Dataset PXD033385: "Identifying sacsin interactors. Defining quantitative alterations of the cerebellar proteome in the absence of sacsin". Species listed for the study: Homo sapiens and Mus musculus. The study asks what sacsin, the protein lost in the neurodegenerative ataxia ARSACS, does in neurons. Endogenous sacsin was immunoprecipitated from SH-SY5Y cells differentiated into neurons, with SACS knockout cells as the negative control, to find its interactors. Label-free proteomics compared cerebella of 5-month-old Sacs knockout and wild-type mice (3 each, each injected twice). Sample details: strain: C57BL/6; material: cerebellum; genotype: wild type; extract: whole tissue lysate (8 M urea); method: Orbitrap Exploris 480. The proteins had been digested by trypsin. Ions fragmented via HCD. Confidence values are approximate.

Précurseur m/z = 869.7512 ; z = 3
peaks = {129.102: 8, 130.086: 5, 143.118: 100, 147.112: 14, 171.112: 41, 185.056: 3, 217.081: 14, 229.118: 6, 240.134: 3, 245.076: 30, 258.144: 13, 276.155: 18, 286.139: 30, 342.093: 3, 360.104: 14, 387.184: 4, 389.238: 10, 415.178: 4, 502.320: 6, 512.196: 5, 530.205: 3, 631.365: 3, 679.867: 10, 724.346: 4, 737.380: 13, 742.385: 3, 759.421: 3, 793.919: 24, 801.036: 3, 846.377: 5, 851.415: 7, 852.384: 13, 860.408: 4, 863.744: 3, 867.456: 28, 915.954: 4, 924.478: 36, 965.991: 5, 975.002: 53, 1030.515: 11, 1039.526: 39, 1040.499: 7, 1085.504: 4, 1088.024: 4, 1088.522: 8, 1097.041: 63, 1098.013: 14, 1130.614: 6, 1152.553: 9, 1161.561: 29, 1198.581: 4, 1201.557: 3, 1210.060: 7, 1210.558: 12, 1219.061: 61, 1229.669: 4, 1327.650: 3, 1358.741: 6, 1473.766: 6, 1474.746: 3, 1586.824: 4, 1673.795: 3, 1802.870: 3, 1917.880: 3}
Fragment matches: 147.112: y1 +K, 276.155: y2 +E, 389.238: y3 +I, 502.320: y4 +L, 631.365: y5 +E, 759.421: y6 +Q, 1130.614: y9 +SRQ, 1229.669: y10 +V, 1358.741: y11 +E, 679.867: y11 2+, 1473.766: y12 +D, 737.380: y12 2+, 1586.824: y13 +L, 793.919: y13 2+, 867.456: y14 2+ +F, 924.478: y15 2+ +N, 975.002: y16 2+ +T, 1039.526: y17 2+ +E, 1097.041: y18 2+ +D, 1161.561: y19 2+ +E, 1219.061: y20 2+ +D, 171.112: b2 +GL, 286.139: b3 +D, 415.178: b4 +E, 530.205: b5 +D, 129.102: y1-H2O, 130.086: y1-NH3, 742.385: y6-NH3, 915.954: y15-NH3 2+, 965.991: y16-H2O 2+, 1030.515: y17-H2O 2+, 1088.024: y18-H2O 2+, 1088.522: y18-NH3 2+, 1152.553: y19-H2O 2+, 1210.060: y20-H2O 2+, 1210.558: y20-NH3 2+, 512.196: b5-H2O, 852.384: b15-NH3 2+, 143.118: a2, 258.144: a3, 387.184: a4, 863.744: precursor-H2O 3+, 217.081: internal DE-CO, 229.118: internal LD, 245.076: internal DE, 342.093: internal DED-H2O, 360.104: internal DED
Candidate: GLDEDETNFLDEVSRQQELIEK
Confidence: secure
Could also be: none close
Modifications: none
Molecular formula: C110H175N29O44
Calculated monoisotopic mass: 2606.2348 Da
Mass error: -1.1 ppm
Bond coverage: 18 of 21
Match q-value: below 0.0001
Residues the ladder does not order: G1-L2, S14-Q16